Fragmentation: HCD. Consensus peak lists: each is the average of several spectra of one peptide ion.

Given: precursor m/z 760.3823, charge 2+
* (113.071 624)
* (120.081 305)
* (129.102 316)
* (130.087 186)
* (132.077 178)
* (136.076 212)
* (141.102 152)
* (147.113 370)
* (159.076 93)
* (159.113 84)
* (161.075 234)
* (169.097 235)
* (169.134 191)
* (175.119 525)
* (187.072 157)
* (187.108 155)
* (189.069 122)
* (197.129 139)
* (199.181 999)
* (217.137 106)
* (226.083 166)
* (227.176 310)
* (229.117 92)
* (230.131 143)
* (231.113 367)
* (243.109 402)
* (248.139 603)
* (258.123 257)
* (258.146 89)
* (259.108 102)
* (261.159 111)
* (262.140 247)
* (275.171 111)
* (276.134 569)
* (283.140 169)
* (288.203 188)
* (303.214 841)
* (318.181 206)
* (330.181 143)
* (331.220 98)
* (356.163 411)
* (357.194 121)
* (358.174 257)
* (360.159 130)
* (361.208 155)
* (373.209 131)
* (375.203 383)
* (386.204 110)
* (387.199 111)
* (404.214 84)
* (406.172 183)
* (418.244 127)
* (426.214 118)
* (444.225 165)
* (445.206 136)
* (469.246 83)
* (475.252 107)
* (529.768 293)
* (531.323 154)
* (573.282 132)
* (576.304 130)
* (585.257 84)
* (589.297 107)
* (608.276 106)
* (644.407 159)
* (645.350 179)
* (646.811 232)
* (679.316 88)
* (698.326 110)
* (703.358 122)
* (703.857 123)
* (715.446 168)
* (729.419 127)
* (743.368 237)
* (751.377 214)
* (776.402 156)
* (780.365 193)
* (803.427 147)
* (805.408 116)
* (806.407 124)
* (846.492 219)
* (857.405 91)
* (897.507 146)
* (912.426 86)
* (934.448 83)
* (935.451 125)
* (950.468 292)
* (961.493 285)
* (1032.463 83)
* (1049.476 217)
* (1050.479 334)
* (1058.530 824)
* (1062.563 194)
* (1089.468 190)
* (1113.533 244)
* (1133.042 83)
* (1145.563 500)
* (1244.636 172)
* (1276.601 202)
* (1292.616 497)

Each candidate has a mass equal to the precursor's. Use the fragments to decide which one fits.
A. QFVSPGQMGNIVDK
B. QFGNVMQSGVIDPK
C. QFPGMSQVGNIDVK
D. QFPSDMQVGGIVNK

A
The counts of b and y ions that match are 11 for A, 4 for B, 5 for C and 4 for D.

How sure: 99%
Fragment ions: y10 1058.53 | a2 248.14 | b2 276.13 | y11 1145.56 | b3 375.20 | y1 147.11 | y1-H2O 129.10 | immonium F 120.08 | y10++ 529.77 | b2-H2O 258.12 | b3-NH3 358.17 | y2 262.14 | prec-H2O++ 751.38 | y1-NH3 130.09 | y12 1244.64 | int(PGQ) 283.14 | b4-H2O 444.23 | y7 776.40 | y3 361.21 | b4-NH3 445.21 | y11++ 573.28 | b3-H2O 357.19 | b2-NH3 259.11 | b8-H2O 857.41